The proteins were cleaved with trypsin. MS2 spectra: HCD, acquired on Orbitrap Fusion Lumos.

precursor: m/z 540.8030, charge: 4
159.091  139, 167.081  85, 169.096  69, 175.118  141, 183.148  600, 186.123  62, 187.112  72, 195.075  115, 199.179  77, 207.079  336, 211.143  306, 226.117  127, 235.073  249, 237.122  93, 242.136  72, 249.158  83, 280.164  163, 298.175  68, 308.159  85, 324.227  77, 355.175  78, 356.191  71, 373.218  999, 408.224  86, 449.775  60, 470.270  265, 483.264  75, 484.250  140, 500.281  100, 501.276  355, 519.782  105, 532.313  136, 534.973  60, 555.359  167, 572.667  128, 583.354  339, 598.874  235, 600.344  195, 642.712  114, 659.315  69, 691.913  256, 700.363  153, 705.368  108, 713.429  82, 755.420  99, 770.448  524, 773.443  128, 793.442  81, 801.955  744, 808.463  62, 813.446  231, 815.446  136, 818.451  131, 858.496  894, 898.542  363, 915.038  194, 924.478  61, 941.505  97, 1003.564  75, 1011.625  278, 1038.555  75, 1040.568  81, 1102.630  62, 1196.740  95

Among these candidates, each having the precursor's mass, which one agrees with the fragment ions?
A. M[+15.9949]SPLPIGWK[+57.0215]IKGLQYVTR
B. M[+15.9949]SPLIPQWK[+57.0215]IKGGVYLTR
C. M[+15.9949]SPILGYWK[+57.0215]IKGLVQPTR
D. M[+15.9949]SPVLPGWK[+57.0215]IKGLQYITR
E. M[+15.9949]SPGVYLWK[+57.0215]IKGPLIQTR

Which one? C, M[+15.9949]SPILGYWK[+57.0215]IKGLVQPTR. b and y ions that find a matching peak: 6 for A, 9 for B, 22 for C, 5 for D and 4 for E.

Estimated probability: 0.90
Peak identities: 159.09 Imm-W, 175.12 y_1, 183.15 internal PI-CO, 186.12 internal KG, 187.11 y_3++, 207.08 a_2, 211.14 internal PI, 226.12 internal QP, 235.07 b_2, 242.14 y_4-H2O++, 280.16 internal SPI-H2O, 298.18 internal SPI, 324.23 internal PIL, 356.19 y_3-NH3, 373.22 y_3, 449.78 y_8++, 483.26 b_12+++, 484.25 y_4-NH3, 501.28 y_4, 534.97 y_13+++, 572.67 y_14+++, 598.87 y_10++, 600.34 y_5, 642.71 y_16+++, 691.91 y_11++, 713.43 y_6, 770.45 y_7, 773.44 y_12++, 793.44 y_13-NH3++, 801.96 y_13++, 858.50 y_14++, 898.54 y_8, 915.04 y_15++, 1011.63 y_9, 1196.74 y_10